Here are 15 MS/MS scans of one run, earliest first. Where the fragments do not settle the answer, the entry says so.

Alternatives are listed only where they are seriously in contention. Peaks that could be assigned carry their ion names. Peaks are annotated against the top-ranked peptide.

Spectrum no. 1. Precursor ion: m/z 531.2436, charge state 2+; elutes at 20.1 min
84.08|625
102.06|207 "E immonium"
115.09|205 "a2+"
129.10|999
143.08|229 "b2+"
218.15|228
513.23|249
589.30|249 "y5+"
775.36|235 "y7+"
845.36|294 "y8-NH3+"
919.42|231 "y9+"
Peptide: AAGSGESTPER - 0.90
Intensity explained: 44%

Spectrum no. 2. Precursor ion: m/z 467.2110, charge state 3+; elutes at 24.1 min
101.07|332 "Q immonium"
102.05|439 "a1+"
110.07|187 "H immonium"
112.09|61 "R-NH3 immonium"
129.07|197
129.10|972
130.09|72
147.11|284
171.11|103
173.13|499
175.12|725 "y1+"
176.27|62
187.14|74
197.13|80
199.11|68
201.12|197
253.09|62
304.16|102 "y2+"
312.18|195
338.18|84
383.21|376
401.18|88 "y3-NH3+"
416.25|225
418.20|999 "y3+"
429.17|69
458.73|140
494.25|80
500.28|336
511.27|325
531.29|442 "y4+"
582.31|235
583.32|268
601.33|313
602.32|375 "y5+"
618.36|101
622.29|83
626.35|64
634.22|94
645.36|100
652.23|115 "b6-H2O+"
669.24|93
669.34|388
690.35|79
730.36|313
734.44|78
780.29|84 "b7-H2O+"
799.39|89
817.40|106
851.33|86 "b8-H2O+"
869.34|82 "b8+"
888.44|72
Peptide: ENDHSSQAINER - 0.90
Intensity explained: 37%

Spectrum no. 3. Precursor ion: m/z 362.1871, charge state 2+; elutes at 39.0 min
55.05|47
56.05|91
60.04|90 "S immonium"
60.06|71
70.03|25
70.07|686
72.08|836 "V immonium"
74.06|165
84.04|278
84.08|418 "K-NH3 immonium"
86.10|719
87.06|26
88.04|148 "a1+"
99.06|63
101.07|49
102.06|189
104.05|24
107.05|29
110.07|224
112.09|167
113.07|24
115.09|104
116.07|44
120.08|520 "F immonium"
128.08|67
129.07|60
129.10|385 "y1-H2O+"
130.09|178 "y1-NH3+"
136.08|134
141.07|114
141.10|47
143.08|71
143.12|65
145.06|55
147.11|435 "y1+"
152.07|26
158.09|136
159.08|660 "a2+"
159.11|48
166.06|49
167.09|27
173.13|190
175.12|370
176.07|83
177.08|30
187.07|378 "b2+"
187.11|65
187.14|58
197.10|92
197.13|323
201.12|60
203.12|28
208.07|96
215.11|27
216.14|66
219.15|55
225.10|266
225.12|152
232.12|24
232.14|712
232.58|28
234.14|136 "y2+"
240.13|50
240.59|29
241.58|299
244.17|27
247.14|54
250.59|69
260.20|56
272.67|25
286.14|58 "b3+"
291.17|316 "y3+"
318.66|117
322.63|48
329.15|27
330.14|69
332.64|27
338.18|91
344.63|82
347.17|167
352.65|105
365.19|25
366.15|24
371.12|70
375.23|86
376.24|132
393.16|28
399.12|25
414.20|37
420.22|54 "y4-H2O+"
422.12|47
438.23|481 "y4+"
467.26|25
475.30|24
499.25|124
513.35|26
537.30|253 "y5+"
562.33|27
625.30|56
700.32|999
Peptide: DAVFGSK - 0.99
Intensity explained: 35%

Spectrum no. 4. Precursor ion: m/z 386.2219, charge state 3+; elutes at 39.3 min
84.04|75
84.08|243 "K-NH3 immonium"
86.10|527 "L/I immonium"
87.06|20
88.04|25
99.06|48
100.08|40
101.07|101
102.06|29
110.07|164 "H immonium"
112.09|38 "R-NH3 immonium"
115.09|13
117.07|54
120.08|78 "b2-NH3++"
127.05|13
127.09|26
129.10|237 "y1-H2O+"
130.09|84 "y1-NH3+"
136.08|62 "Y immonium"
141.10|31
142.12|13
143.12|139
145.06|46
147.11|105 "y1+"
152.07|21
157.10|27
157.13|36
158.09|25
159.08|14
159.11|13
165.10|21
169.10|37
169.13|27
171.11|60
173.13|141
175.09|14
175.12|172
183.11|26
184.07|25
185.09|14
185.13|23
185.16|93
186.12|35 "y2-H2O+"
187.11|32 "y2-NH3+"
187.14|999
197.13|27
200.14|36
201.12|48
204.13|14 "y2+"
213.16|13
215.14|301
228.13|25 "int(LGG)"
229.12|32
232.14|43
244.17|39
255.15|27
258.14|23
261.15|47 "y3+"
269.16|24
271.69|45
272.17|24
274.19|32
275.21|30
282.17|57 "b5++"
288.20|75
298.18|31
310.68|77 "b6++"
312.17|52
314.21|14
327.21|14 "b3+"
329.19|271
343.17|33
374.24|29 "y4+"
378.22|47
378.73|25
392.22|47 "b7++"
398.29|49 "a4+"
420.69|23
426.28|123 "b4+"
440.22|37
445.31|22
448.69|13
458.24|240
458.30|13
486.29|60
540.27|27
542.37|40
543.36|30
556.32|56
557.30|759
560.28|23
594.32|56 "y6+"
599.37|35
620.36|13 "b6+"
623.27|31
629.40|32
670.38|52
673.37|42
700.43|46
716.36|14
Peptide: RVAVHGYLGGK - 0.90
Intensity explained: 29%

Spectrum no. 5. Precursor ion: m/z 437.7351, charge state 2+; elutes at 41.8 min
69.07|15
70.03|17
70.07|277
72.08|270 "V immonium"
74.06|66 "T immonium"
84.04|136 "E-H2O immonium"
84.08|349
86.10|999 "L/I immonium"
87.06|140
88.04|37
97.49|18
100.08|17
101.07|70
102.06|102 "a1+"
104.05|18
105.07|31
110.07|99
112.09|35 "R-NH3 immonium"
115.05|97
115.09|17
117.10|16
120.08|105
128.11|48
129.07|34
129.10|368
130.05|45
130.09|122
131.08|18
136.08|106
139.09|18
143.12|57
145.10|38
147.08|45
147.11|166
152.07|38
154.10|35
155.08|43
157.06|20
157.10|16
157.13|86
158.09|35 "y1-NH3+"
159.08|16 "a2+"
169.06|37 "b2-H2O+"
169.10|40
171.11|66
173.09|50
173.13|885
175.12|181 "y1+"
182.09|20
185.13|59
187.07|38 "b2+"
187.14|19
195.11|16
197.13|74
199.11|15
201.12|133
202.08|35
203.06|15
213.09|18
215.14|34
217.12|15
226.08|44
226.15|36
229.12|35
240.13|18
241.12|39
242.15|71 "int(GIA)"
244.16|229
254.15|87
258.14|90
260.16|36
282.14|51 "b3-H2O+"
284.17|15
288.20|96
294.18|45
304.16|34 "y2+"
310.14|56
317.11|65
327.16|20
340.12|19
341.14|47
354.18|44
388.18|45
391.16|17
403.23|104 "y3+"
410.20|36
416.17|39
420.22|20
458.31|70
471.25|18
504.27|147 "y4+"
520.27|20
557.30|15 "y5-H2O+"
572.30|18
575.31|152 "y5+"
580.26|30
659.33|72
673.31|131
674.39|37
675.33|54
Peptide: EGIATVER - 0.99
Intensity explained: 30%

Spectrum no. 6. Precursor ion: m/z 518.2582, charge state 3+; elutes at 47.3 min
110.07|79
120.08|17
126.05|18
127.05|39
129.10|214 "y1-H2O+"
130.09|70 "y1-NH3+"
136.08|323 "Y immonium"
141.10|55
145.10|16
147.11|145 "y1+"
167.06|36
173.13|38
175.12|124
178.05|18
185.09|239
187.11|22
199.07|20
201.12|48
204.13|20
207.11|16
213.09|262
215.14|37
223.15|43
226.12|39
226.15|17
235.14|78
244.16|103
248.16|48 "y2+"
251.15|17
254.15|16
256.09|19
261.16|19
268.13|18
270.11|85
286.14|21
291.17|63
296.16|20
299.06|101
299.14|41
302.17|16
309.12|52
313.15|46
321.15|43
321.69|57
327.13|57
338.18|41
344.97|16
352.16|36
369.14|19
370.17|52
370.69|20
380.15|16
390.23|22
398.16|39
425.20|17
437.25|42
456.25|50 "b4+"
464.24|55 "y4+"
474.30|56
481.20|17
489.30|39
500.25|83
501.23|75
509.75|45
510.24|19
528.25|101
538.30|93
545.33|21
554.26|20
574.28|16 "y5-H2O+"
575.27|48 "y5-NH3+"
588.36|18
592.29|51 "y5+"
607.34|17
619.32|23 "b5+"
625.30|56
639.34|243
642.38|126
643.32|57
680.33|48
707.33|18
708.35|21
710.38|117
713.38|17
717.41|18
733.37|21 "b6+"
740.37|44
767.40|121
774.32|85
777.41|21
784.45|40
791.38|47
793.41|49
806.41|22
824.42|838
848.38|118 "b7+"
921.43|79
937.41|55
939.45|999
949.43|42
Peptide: LRGEYNDLQSETK - 0.90
Intensity explained: 16%

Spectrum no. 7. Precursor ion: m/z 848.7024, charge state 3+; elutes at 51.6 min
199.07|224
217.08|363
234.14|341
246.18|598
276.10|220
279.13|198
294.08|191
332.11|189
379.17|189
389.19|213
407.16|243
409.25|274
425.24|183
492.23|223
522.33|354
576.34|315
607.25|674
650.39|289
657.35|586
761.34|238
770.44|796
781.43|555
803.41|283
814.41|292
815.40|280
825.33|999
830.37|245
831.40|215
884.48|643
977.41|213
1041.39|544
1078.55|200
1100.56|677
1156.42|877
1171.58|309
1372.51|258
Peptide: unassigned

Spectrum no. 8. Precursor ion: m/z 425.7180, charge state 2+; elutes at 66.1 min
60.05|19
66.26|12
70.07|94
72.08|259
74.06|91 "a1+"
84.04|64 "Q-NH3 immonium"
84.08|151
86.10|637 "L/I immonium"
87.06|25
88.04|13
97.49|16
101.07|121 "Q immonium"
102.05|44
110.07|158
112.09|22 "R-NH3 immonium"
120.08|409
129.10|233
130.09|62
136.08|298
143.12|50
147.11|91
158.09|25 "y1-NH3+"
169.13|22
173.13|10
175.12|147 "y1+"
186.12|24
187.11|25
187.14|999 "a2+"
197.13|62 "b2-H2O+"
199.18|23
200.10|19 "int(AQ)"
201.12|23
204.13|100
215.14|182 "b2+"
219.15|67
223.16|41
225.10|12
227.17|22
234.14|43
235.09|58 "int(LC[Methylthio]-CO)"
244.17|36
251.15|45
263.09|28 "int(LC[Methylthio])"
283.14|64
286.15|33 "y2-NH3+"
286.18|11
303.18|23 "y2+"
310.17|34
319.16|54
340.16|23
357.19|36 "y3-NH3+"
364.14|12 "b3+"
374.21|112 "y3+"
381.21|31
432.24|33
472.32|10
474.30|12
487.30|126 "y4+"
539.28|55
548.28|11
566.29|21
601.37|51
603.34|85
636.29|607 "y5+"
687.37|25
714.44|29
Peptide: TLC[Methylthio]LAQR - 0.50; alternatively TLC[Methylthio]IAQR - 0.50
The sequence fits with Ile and with Leu.

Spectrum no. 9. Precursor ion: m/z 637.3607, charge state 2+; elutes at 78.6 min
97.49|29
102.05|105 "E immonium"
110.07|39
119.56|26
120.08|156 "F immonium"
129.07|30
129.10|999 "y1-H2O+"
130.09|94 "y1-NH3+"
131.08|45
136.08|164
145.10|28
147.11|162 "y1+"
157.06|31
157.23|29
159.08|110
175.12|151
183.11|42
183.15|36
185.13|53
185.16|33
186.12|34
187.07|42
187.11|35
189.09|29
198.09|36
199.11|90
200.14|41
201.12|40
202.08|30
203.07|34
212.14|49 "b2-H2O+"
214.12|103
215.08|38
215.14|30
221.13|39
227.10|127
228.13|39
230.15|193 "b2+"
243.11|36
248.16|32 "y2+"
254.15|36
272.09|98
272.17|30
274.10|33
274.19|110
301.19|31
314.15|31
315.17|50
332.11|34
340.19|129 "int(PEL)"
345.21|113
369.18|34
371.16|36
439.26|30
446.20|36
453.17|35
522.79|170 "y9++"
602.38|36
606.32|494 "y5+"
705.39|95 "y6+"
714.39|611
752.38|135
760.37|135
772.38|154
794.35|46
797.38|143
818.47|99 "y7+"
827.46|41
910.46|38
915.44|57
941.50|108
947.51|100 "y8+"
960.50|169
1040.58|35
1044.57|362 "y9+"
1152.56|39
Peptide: TKPELVPNFTK - 0.99
Intensity explained: 44%

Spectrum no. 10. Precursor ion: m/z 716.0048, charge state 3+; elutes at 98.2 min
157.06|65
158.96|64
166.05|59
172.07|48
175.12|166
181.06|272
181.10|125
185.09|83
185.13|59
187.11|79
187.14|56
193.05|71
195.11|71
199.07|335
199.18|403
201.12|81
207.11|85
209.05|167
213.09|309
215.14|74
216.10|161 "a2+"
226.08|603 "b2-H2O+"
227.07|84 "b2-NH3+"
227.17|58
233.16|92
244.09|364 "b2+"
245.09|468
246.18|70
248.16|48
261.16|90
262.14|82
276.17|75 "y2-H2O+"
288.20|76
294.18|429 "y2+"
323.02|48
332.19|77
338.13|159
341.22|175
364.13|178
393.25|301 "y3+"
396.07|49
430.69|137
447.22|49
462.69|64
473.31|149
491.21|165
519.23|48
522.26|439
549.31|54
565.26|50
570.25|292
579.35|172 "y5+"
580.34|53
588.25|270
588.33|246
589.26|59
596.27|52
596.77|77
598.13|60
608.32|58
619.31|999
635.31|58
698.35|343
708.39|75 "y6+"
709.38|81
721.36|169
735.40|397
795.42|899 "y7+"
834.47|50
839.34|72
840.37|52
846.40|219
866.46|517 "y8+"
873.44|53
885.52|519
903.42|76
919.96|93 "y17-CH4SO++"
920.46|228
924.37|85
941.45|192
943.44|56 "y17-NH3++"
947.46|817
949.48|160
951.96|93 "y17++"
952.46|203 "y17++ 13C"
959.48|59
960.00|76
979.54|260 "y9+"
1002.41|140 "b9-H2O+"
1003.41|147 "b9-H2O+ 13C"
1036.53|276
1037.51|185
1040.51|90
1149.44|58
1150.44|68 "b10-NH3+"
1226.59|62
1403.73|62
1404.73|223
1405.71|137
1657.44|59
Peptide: ENPDGTKDYM[Oxidation]LASESVVFK - 0.99
Intensity explained: 27%

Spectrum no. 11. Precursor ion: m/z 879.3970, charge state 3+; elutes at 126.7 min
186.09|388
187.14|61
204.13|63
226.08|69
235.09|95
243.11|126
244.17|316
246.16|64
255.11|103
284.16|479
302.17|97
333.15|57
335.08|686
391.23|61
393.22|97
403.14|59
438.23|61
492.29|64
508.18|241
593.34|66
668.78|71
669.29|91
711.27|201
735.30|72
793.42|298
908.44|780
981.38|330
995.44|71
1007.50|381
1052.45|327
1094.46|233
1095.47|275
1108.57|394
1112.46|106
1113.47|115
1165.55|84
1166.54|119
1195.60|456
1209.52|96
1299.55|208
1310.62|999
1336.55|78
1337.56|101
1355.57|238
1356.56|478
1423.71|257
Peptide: unknown

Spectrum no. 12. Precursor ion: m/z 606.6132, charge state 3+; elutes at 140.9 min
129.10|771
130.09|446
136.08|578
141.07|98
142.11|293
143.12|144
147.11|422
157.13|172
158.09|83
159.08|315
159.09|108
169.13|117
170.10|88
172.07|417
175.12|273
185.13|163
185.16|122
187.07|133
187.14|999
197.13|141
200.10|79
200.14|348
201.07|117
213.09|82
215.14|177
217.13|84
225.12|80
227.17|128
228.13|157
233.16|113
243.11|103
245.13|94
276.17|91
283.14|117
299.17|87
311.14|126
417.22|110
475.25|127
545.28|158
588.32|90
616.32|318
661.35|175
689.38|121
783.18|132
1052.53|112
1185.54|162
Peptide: unassigned

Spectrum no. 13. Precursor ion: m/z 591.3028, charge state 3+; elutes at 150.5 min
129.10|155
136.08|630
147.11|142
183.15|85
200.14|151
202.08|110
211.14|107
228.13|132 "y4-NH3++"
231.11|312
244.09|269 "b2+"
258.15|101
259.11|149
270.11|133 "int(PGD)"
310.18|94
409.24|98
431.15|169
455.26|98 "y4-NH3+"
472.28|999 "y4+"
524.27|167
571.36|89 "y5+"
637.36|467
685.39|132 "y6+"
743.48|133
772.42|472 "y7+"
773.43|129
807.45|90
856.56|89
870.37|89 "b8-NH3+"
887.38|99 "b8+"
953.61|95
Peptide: DQFNPGDLLSNVPLSR - 0.90
Intensity explained: 42%

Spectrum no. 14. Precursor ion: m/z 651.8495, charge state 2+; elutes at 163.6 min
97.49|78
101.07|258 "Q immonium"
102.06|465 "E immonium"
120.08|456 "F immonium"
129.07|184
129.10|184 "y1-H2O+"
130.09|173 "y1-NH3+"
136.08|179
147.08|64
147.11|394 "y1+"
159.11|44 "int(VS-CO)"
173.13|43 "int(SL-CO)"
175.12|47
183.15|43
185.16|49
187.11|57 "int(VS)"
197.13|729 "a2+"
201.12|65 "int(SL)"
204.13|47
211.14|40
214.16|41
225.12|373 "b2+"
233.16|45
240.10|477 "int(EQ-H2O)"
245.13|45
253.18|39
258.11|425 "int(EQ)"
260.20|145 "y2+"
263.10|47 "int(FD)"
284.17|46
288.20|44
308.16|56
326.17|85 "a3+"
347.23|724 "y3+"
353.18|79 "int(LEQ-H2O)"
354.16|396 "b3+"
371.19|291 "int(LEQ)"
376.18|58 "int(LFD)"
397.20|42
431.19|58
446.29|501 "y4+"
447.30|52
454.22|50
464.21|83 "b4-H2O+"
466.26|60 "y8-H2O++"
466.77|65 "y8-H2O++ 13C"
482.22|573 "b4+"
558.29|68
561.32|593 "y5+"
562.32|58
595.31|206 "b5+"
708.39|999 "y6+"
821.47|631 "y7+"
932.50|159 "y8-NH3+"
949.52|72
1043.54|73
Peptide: [Gln->pyro-Glu]-QLEQLFDVSLK - 0.99
Intensity explained: 87%

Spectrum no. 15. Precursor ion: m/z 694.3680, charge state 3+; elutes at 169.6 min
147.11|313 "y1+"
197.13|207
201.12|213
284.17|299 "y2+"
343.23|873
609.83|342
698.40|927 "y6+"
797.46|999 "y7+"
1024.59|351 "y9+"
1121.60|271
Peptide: ASPYTYFVQNLVGIMLHK - 0.90
Intensity explained: 60%

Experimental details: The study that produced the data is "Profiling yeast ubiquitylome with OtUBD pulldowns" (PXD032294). Organism: Saccharomyces cerevisiae. The study tests an affinity resin built from a high-affinity ubiquitin-binding domain (OtUBD) for enriching ubiquitylated proteins from budding yeast lysates. One experiment compares OtUBD resin with a control resin under native and denaturing lysis. A second compares OtUBD-enriched ubiquitylomes of wild-type yeast with E3 ligase deletion strains (bre1Δ, pib1Δ) by label-free quantitation. The sample: material: whole cell lysate, affinity pulldown eluate; medium: YPD; time: mid-exponential phase. The digestion used trypsin. Measurements were performed with Q Exactive as the instrument.